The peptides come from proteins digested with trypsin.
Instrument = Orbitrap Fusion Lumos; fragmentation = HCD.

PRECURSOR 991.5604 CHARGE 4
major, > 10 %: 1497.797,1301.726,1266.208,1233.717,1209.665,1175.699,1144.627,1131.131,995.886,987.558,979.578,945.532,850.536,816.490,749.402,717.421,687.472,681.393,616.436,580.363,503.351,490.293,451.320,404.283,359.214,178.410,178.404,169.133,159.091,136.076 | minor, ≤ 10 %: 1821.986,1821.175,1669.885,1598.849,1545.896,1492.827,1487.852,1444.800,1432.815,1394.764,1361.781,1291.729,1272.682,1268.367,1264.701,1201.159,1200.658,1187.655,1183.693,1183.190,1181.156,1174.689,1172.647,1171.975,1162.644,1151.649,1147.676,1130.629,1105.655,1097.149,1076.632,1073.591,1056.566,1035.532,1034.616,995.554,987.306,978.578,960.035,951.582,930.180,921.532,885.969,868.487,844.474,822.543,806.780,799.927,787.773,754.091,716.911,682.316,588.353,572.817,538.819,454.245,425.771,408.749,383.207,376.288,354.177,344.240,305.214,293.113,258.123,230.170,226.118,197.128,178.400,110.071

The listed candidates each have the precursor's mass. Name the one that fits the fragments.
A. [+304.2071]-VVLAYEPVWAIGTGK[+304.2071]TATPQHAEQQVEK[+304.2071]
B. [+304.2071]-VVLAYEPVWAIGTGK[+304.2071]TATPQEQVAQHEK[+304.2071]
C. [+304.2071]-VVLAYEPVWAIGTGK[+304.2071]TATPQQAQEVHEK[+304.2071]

C; [+304.2071]-VVLAYEPVWAIGTGK[+304.2071]TATPQQAQEVHEK[+304.2071]. b and y ion matches: 37 for A, 39 for B and 45 for C.

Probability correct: 99%
Peak identities:
110.07,H immonium
136.08,Y immonium
159.09,W immonium
169.13,int(PV-CO)
197.13,int(PV)
226.12,int(PQ)
258.12,int(WA)
293.11,int(YE)
305.21,intact tag
354.18,int(PQQ)
359.21,y3^2+
376.29,a1
383.21,int(PVW)
404.28,b1
408.75,y4^2+
451.32,y1
454.25,int(PVWA)
503.35,b2
572.82,y7^2+
580.36,y2
616.44,b3
682.32,int(PQQAQE)
687.47,b4
717.42,y3
749.40,y10^2+
754.09,y15^3+
787.77,y16^3+
799.93,y11^2+
806.78,y17^3+
816.49,y4
822.54,a5
844.47,y18^3+
850.54,b5
885.97,y13^2+
930.18,y20^3+
945.53,y5
951.58,a6
979.58,b6
987.31,p-NH3^4+
987.56,p-NH3^4+ iso1
995.55,y22^3+
995.89,y22^3+ iso1
1056.57,y6-NH3
1073.59,y6
1076.63,b7
1097.15,b15^2+
1130.63,y15^2+
1131.13,y15^2+ iso1
1144.63,y7
1147.68,b16^2+
1172.65,y16-NH3^2+
1174.69,b17-NH3^2+
1175.70,b8
1181.16,y16^2+
1183.19,b17^2+
1183.69,b17^2+ iso1
1200.66,y17-H2O^2+
1201.16,y17-NH3^2+
1209.67,y17^2+
1233.72,b18^2+
1266.21,y18^2+
1272.68,y8
1301.73,y19^2+
1361.78,b9
1394.76,y20^2+
1432.82,b10
1492.83,y22^2+
1497.80,y10
1545.90,b11
1598.85,y11
1669.89,y12